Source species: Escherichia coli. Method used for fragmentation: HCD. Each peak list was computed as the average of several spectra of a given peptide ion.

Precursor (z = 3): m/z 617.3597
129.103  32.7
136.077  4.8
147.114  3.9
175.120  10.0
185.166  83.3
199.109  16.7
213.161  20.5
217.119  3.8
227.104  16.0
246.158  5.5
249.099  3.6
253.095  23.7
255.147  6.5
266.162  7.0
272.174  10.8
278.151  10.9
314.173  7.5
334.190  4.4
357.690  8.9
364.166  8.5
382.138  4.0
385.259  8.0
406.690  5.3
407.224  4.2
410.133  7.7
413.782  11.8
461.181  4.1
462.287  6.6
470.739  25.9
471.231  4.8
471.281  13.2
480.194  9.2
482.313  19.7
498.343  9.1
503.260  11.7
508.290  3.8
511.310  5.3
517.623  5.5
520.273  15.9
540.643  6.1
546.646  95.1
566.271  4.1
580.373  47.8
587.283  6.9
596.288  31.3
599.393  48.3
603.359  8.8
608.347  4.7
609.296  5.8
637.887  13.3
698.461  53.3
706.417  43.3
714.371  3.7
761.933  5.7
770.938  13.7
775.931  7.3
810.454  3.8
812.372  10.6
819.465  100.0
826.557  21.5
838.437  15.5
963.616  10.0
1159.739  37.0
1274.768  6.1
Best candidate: LVPEHDPVHKVTIIPR [very high, 99%]
PTMs: none
Elemental formula: C85H140N24O22
Calculated monoisotopic mass: 1849.0574 Da
Backbone bonds with an ion: 13 of 15
Organism: Escherichia coli
Residues whose order the peaks leave open: L1-V2, P7-V8
Fragment annotation:
129.103  32.7 none
136.077  4.8 none
147.114  3.9 none
175.120  10.0 y1
185.166  83.3 a2
199.109  16.7 PE-CO internal
213.161  20.5 b2
217.119  3.8 none
227.104  16.0 PE internal
246.158  5.5 none
249.099  3.6 none
253.095  23.7 HD internal
255.147  6.5 y2-NH3
266.162  7.0 HK internal
272.174  10.8 y2
278.151  10.9 none
314.173  7.5 none
334.190  4.4 PVH internal
357.690  8.9 none
364.166  8.5 PEH internal
382.138  4.0 EHD internal
385.259  8.0 y3
406.690  5.3 none
407.224  4.2 none
410.133  7.7 none
413.782  11.8 y7++
461.181  4.1 none
462.287  6.6 PVHK internal
470.739  25.9 none
471.231  4.8 none
471.281  13.2 none
480.194  9.2 none
482.313  19.7 y8++
498.343  9.1 y4
503.260  11.7 none
508.290  3.8 none
511.310  5.3 none
517.623  5.5 none
520.273  15.9 none
540.643  6.1 none
546.646  95.1 y14+++
566.271  4.1 none
580.373  47.8 y10++
587.283  6.9 none
596.288  31.3 none
599.393  48.3 y5
603.359  8.8 none
608.347  4.7 none
609.296  5.8 none
637.887  13.3 y11++
698.461  53.3 y6
706.417  43.3 y12++
714.371  3.7 none
761.933  5.7 y13-H2O++
770.938  13.7 y13++
775.931  7.3 none
810.454  3.8 y14-H2O++
812.372  10.6 none
819.465  100.0 y14++
826.557  21.5 y7
838.437  15.5 none
963.616  10.0 y8
1159.739  37.0 y10
1274.768  6.1 y11